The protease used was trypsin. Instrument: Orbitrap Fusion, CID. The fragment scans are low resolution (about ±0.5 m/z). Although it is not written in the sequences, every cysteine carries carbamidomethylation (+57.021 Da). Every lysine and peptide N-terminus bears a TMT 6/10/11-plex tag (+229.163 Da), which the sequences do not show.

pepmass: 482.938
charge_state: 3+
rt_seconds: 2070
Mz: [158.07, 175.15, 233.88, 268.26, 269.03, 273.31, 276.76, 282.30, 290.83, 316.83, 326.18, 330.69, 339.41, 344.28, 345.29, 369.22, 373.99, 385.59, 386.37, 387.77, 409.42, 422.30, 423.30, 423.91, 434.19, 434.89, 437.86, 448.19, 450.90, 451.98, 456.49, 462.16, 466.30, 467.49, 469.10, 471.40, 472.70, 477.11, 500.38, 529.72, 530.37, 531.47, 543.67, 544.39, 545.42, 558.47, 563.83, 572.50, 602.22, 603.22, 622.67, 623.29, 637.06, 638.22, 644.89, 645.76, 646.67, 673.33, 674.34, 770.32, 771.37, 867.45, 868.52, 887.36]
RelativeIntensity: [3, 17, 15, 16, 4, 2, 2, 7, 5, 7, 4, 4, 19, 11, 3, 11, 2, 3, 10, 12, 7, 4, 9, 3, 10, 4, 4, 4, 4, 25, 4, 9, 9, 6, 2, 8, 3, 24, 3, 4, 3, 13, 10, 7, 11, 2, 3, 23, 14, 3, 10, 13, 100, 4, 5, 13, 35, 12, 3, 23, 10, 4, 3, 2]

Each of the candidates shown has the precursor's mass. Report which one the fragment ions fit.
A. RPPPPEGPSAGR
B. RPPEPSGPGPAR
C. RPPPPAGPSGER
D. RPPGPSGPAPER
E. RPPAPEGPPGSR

C fits best. Matches (b and y ions) = 16 for A, 8 for B, 21 for C, 9 for D and 9 for E.

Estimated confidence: 99%
Peak labels:
y1 +R	175.15
y4 +SGE	448.19
y5 +P	545.42
y6 +G	602.22
y7 +A	673.33
y8 +P	770.32
y9 +P	867.45
y9^2	434.19
y11^2 +PP	531.47
b1 +R	386.37
b4^2 +PPP	339.41
b5^2 +P	387.77
b6^2 +A	423.30
b7^2 +G	451.98
b8^2 +P	500.38
b9^2 +S	543.67
b10^2 +G	572.50
b11^2 +E	637.06
y1-17	158.07
b2-17	466.30
parent-18^3	477.11
y6+i	603.22
y7+i	674.34
y8+i	771.37
y9+i	868.52